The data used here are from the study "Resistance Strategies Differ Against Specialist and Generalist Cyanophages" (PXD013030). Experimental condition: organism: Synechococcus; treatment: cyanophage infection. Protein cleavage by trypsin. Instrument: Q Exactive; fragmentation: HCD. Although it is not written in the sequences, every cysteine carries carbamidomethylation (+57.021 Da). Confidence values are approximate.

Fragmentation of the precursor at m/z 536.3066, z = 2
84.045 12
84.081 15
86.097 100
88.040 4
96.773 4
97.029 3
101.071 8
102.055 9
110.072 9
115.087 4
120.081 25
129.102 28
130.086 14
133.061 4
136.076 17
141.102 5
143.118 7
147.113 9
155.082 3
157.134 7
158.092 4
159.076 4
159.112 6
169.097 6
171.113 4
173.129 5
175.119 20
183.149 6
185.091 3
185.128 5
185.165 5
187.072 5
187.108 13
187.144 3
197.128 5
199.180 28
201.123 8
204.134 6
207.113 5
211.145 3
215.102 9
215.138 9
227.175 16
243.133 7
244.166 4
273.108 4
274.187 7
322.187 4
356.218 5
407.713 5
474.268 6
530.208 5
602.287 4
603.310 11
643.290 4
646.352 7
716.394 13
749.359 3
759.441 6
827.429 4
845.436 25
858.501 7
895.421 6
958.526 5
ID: ILEIEAEVR [99%]
Mods: none
Chemical formula: C47H82N12O16
Cleavages seen: 7 of 8
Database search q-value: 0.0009
Stretches of unproven order: A6-E7
Peak annotations: E-H2O immonium at 84.05, L/I immonium at 86.10, E immonium at 102.06, y(1)-NH3 at 158.09, y(1) at 175.12, a(2) at 199.18, int(LE-CO) at 215.14, b(2) at 227.18, int(LE) at 243.13, y(2) at 274.19, b(3) at 356.22, y(4) at 474.27, y(5) at 603.31, y(6) at 716.39, y(7)-H2O at 827.43, y(7) at 845.44, y(8) at 958.53